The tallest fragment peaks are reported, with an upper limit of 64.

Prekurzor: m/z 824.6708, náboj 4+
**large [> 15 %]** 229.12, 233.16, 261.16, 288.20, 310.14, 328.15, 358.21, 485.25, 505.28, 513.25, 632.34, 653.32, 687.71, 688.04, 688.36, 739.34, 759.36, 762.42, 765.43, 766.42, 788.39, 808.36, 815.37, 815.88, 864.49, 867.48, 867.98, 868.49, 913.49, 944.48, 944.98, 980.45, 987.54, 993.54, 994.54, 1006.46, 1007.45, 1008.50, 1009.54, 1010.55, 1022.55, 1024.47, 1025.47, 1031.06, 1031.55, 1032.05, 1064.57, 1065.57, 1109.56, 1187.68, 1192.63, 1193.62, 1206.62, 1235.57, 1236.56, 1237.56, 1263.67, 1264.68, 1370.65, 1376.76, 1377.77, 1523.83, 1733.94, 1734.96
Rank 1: unknown
Measured neutral mass: 3294.654 Da

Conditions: Taxonomy: Homo sapiens. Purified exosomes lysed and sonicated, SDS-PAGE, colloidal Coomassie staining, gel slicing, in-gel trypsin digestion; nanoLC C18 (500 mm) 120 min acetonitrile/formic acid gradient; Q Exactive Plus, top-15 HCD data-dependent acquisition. Sample conditions: strain: MCF7; material: exosomes. Expect fragment mass errors of up to 0.5 m/z.